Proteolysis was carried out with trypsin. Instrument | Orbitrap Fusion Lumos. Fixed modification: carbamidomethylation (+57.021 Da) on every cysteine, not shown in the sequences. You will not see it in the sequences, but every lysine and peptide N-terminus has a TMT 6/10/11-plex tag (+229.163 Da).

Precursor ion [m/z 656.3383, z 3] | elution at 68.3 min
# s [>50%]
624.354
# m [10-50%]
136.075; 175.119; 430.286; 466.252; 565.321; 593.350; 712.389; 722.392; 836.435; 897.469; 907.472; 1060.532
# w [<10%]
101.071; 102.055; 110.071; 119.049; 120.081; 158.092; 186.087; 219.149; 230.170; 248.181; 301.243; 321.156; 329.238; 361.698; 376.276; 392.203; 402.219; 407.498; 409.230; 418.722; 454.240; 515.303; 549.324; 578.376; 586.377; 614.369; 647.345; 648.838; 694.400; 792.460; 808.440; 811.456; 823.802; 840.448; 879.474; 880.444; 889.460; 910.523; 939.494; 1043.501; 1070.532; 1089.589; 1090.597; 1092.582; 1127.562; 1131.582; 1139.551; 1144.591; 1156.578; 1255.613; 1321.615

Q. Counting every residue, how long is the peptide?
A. A total of 15 residues.

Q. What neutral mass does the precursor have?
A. Result 1965.993 Da; calc: (m/z − 1.00728) × 3.

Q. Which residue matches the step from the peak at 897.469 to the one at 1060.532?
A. Difference 163.063, in line with tyrosine (Y) (residue mass 163.063).

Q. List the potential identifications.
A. {"VTYENAYGQFVGPHR": "99%"}

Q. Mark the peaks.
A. immonium Q at 101.07 | immonium E at 102.06 | immonium H at 110.07 | immonium F at 120.08 | immonium Y at 136.08 | y1-NH3 at 158.09 | y1 at 175.12 | internal NA at 186.09 | tag ion at 230.17 | a1 at 301.24 | b1 at 329.24 | y3-NH3 at 392.20 | y3 at 409.23 | b2 at 430.29 | y4 at 466.25 | y5 at 565.32 | b3 at 593.35 | a4 at 694.40 | y6 at 712.39 | b4 at 722.39 | a5 at 808.44 | b5 at 836.44 | y7 at 840.45 | a6 at 879.47 | y8-NH3 at 880.44 | b6-H2O at 889.46 | y8 at 897.47 | b6 at 907.47 | y9-NH3 at 1043.50 | y9 at 1060.53 | b7 at 1070.53 | b8 at 1127.56 | b9 at 1255.61

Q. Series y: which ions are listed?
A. y1, y3, y4, y5, y6, y7, y8 and y9.

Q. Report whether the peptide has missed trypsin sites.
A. It has none.